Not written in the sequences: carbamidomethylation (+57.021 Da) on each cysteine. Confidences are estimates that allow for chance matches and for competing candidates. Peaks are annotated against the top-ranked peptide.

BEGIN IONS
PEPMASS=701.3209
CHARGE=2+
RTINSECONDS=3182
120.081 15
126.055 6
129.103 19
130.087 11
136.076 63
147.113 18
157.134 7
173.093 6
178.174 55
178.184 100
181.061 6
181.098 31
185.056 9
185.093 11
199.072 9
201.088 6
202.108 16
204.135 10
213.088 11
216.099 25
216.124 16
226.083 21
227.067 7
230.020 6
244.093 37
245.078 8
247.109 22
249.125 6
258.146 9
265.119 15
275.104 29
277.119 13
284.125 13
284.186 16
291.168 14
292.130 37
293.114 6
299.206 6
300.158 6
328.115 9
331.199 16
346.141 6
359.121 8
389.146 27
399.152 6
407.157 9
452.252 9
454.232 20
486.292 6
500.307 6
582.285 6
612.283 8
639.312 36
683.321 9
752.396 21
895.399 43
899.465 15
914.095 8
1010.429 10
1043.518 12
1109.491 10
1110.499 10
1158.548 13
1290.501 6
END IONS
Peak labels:
147.113  y1 +K
204.135  y2 +G
291.168  y3 +S
454.232  y4 +Y
582.285  y5 +Q
639.312  y6 +G
752.396  y7 +I
899.465  y8 +F
1043.518  y10 +GS
1158.548  y11 +D
244.093  b2 +NE
359.121  b3 +D
129.103  y1-18
130.087  y1-17
226.083  b2-18
227.067  b2-17
216.099  a2
292.130  int. GSF
407.157  int. DGSF
120.081  imm. F
136.076  imm. Y
First choice: NEDGSFIGQYSGK 0.99
Calculated monoisotopic mass: 1400.6208 Da
Share of listed intensity explained: 40%
Precursor neutral mass: 1400.627 Da
Termini: one end was not made by the enzyme

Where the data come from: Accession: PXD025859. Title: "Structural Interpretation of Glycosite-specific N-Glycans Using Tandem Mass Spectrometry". Sample conditions: organism: Mus musculus; material: brain; treatment: fucosidase. The peptides result from digestion with trypsin. The measurements used Orbitrap Fusion Lumos as the mass spectrometer and HCD for fragmentation.